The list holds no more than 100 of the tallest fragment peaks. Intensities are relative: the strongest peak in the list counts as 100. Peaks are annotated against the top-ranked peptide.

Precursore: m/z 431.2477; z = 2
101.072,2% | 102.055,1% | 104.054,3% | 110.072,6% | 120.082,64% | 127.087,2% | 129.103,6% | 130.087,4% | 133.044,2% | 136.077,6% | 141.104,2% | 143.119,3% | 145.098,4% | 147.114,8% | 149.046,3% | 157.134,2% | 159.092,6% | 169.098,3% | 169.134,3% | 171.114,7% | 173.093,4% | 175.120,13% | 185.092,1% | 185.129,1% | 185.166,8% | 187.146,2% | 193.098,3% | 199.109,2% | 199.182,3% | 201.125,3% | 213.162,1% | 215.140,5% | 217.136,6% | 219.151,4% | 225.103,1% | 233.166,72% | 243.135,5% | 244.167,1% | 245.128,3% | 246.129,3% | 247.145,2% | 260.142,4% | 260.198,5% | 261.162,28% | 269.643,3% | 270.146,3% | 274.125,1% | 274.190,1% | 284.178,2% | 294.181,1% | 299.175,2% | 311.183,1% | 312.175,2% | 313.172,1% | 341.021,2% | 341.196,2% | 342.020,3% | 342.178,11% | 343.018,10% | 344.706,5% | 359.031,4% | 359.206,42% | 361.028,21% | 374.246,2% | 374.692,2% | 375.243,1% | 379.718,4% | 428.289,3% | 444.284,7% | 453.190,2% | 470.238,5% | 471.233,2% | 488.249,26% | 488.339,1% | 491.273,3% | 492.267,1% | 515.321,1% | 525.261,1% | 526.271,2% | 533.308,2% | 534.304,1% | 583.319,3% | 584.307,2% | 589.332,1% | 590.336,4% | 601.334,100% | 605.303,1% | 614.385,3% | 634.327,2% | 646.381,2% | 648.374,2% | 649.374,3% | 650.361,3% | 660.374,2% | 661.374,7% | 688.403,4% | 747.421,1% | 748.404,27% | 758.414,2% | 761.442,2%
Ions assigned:
y1	147.114
y2	260.198
y3	374.246
b2	260.142
b3	359.206
b4	488.249
y1-H2O	129.103
y1-NH3	130.087
y4-H2O²⁺	243.135
b3-H2O	341.196
b3-NH3	342.178
b4-H2O	470.238
b4-NH3	471.233
immonium E	102.055
immonium M	104.054
Plausible peptides:
#1 KMVENIK [20%]
#2 KMVENLK [20%]
#3 something else [60%]
Neutral mass: 860.481 Da

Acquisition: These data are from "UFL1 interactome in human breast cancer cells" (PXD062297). The biological source of the sample is Homo sapiens. Experimental condition: strain: MDA-MB-231; material: cells; genotype: stable expression of Flag-UFL1; treatment: MG132; anti-Flag pull-down of Flag-UFL1; time: 6 h MG132; extract: anti-Flag immunoprecipitate, in-gel tryptic digest. Protease used: trypsin. Precursors were fragmented using HCD; instrument: Q Exactive.